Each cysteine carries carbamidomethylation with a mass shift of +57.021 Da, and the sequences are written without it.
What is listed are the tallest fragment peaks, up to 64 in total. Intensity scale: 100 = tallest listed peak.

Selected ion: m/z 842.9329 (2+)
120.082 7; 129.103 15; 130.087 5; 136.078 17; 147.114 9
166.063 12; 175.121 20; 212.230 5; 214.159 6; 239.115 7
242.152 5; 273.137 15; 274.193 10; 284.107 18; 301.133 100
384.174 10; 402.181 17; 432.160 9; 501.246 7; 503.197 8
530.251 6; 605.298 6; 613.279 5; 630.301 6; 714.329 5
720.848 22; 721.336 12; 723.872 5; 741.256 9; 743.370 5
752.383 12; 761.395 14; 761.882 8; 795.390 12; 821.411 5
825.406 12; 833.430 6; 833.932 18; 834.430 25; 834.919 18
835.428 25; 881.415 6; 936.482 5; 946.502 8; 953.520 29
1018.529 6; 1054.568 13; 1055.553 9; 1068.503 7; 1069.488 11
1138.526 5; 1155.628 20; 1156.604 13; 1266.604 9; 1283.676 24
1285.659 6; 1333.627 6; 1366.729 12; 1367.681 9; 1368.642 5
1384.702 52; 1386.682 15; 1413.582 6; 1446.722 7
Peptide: YHTQTTPLIEYYR (prob. 0.99)
Modifications: none
Elemental formula: C78H113N19O23
Calculated monoisotopic mass: 1683.8257 Da
Matched intensity: 49%
Cleavages seen: 10 of 12
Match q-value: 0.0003
Cleavage: one end was not made by the enzyme
Stretches of unproven order: P7-L8
Fragment ions: 136.078 [immonium Y], 175.121 [y1], 239.115 [int(HT)], 273.137 [a2], 301.133 [b2], 384.174 [b3-H2O], 402.181 [b3], 501.246 [y3], 613.279 [b5-H2O], 630.301 [y4], 714.329 [b6-H2O], 743.370 [y5], 752.383 [y12-H2O++], 761.395 [y12++], 833.932 [prec-H2O++], 834.430 [prec-H2O++ isotope], 936.482 [y7-NH3], 953.520 [y7], 1054.568 [y8], 1055.553 [b9], 1155.628 [y9], 1283.676 [y10], 1366.729 [y11-H2O], 1367.681 [y11-NH3]

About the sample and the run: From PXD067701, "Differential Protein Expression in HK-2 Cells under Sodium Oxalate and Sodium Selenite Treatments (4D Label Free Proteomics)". The sample was obtained from Homo sapiens. Experimental condition: strain: HK-2; material: cells. The digesting enzyme was trypsin. Note that the data were acquired on Q Exactive with HCD fragmentation.